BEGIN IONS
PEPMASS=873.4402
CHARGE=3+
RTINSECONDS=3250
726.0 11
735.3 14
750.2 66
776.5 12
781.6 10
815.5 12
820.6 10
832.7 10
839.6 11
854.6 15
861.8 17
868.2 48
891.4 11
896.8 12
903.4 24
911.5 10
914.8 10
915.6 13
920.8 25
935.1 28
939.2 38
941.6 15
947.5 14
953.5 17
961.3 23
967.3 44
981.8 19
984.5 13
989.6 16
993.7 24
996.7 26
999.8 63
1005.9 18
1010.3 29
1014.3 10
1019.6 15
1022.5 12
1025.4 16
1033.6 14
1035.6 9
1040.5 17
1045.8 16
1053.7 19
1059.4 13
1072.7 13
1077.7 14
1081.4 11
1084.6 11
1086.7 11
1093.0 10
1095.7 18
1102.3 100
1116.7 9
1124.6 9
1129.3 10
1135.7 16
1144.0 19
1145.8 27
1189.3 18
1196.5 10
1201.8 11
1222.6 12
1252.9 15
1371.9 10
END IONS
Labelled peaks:
y7 820.6
y16 2+ 868.2
y18 2+ +AA 939.2
y19 2+ +D 996.7
y20 2+ +N 1053.7
y21 2+ +P 1102.3
y22 2+ +S 1145.8
y23 2+ +S 1189.3
b21 2+ 1010.3
b25 2+ 1222.6
b11-H2O 953.5
Best candidate: LGASSPNDAASNATLMSLPGYRPATR (probable)
Mods: none
Precursor mass error: +2.6 ppm
Protein match: Nuclear mitotic apparatus protein 1 isoform X1 (NUMA1, A0ABM5FVN3)
Protein positions: 1906-1931
Organism: Pogona vitticeps

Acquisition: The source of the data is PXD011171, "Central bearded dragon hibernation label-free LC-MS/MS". Source species: Pogona vitticeps. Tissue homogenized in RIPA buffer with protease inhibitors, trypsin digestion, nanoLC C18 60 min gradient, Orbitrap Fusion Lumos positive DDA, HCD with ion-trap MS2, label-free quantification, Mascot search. The proteins had been digested by trypsin. Acquisition instrument: Orbitrap Fusion Lumos. MS2 resolution: low (0.5 m/z tolerance).